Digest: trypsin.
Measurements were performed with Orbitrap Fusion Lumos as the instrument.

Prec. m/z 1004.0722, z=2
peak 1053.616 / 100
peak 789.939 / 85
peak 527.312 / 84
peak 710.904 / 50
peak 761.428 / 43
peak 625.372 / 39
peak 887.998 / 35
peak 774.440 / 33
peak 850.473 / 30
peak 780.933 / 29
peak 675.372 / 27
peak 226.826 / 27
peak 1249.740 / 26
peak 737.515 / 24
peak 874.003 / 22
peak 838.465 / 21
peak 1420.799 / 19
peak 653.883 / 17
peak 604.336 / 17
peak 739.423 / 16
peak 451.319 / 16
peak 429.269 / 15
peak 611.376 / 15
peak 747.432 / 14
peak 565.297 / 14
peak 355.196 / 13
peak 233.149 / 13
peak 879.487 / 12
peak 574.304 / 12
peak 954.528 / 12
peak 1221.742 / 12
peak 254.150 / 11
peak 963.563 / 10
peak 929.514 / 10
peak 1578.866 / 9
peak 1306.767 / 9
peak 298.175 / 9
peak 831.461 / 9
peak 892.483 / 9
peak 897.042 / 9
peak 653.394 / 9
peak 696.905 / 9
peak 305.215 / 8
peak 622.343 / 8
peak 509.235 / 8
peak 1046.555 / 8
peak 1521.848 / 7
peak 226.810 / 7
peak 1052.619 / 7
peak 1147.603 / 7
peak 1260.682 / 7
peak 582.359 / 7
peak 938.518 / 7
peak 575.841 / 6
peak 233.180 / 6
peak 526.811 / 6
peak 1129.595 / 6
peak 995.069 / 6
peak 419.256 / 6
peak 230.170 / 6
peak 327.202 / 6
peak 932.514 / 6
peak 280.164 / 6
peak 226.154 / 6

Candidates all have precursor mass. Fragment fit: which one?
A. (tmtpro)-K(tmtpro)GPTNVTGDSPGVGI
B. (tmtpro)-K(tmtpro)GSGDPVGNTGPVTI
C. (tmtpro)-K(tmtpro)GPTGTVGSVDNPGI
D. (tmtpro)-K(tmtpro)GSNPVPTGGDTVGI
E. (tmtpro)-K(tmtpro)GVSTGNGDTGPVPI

B fits best. Count the b and y ions that match: 2 for A, 18 for B, 2 for C, 2 for D and 2 for E.

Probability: 0.99
Identified fragments: y2 +TI = 233.149, y4 +PV = 429.269, y10 = 954.528, b1 +(tmtpro)-K(tmtpro) = 737.515, b5 = 1053.616, b7 +PV = 1249.740, b7^2 = 625.372, b8 +G = 1306.767, b8^2 = 653.883, b9 +N = 1420.799, b9^2 = 710.904, b10 +T = 1521.848, b10^2 = 761.428, b11 +G = 1578.866, b11^2 = 789.939, b12^2 +P = 838.465, b13^2 +V = 887.998, b14^2 +T = 938.518, b11-H2O^2 = 780.933, b13-NH3^2 = 879.487, b14-H2O^2 = 929.514, a7 = 1221.742, precursor-H2O^2 = 995.069, int PVG = 254.150, int PVT-H2O = 280.164, int PVT = 298.175, int TGPV = 355.196, whole tag = 305.215